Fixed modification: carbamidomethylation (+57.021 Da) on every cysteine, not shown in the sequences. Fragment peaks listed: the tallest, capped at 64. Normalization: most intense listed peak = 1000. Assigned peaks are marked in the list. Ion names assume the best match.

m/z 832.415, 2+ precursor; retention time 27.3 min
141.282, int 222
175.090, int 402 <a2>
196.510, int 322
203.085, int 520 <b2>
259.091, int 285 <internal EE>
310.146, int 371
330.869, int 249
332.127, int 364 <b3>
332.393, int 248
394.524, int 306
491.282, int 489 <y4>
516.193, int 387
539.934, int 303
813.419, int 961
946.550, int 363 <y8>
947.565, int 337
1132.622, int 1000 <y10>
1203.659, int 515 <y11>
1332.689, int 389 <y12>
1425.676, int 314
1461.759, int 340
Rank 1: AMEEAGEITQITDKK
Confidence in the match: 90%
Modifications: none | Formula: C69H118N18O27S | Bonds covered: 6 of 14 | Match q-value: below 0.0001 | From protein: Peptidase M19, renal dipeptidase (Fjoh_0672, A5FM65) | Protein's organism: Flavobacterium johnsoniae | Measured neutral mass: 1662.815 Da | Order not shown by the fragments: A1-M2, G6-E7, I8-I11, T12-K15

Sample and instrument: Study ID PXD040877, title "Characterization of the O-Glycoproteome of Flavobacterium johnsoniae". Biological source: Flavobacterium johnsoniae UW101. Recorded for this sample: strain: UW101; extract: SDS-PAGE gel bands, trypsin digest. Enzyme: trypsin. Recorded on Orbitrap Fusion Lumos.